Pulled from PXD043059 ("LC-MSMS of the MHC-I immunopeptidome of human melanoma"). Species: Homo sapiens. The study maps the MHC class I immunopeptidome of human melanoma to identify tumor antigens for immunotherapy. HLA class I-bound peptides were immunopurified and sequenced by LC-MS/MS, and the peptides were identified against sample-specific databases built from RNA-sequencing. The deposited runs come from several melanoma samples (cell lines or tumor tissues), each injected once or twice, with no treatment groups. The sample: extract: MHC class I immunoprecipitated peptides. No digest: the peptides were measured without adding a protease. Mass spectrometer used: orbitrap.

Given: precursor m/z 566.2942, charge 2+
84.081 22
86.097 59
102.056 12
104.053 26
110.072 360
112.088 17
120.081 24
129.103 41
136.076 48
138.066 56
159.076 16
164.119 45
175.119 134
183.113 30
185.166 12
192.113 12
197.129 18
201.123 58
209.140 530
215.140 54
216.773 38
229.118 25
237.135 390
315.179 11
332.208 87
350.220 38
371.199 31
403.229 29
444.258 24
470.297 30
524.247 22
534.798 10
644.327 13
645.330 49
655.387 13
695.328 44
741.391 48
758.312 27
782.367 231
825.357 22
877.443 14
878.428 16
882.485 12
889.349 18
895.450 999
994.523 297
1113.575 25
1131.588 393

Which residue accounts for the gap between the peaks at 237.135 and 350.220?
Gap of 113.085 observed, consistent with residue mass 113.084 for leucine or isoleucine (L/I).

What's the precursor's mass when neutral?
It is 1130.574 Da, since (m/z − 1.00728) × 2 gives that value.

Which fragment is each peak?
175.119 → y1 +R
403.229 → y3 +VE
695.328 → y5 +YE
782.367 → y6 +S
895.450 → y7 +I
994.523 → y8 +V
237.135 → b2 +HV
350.220 → b3 +I
877.443 → y7-H2O
878.428 → y7-NH3
332.208 → b3-H2O
209.140 → a2
183.113 → IS-H2O internal
201.123 → IS internal
229.118 → EV internal
86.097 → imm. L/I
102.056 → imm. E
110.072 → imm. H
112.088 → imm. R-NH3
136.076 → imm. Y

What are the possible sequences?
HVISYEVER [99%]

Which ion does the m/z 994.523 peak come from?
Ion y8 is the peak at m/z 994.523: the last 8 residues (VISYEVER), charge 1+.